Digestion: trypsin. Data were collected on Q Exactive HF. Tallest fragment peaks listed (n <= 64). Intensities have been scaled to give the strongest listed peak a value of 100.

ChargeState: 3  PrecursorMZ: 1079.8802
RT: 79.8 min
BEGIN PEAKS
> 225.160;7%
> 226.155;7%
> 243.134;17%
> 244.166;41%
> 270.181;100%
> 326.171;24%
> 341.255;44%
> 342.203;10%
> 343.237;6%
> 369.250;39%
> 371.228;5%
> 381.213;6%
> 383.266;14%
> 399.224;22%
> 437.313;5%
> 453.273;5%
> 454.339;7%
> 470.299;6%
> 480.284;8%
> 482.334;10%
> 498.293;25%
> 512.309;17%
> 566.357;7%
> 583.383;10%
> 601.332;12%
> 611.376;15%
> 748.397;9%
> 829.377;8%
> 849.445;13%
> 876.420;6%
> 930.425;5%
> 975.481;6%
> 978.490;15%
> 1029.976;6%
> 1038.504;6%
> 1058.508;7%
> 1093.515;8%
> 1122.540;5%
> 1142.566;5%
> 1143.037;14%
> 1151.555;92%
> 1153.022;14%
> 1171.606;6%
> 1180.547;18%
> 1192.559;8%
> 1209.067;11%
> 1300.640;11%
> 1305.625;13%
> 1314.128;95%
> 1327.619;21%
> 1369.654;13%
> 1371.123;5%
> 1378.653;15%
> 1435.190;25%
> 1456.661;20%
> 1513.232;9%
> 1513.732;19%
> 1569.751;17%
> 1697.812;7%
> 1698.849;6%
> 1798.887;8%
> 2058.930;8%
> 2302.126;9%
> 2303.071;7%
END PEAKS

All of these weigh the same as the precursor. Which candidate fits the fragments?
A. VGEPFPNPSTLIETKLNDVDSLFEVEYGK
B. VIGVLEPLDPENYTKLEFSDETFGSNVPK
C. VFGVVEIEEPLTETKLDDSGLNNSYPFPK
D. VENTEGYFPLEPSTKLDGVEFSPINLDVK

VIGVLEPLDPENYTKLEFSDETFGSNVPK, option B. Ion matches (b and y): 1 for A, 23 for B, 2 for C and 1 for D.

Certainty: 99%
Fragment annotation:
ion	m/z
y2-H2O	226.16
internal-LE	243.13
y2	244.17
b3	270.18
internal-PLD	326.17
a4	341.26
internal-VLE	342.20
y3	343.24
b4	369.25
internal-KLE	371.23
internal-IGVL	383.27
internal-GVLE	399.22
internal-LEPL	453.27
a5	454.34
b5	482.33
a6	583.38
y6	601.33
b6	611.38
y7	748.40
y8	849.45
y9	978.49
y18-NH3++	1029.98
y18++	1038.50
y10	1093.52
y20-NH3++	1143.04
y20++	1151.56
y11	1180.55
y21++	1209.07
y23-NH3++	1305.63
y23++	1314.13
y12	1327.62
y24-H2O++	1369.65
y24++	1378.65
y25++	1435.19
y13	1456.66
y27++	1513.23
y27++ isotope	1513.73
y14	1569.75
y16	1798.89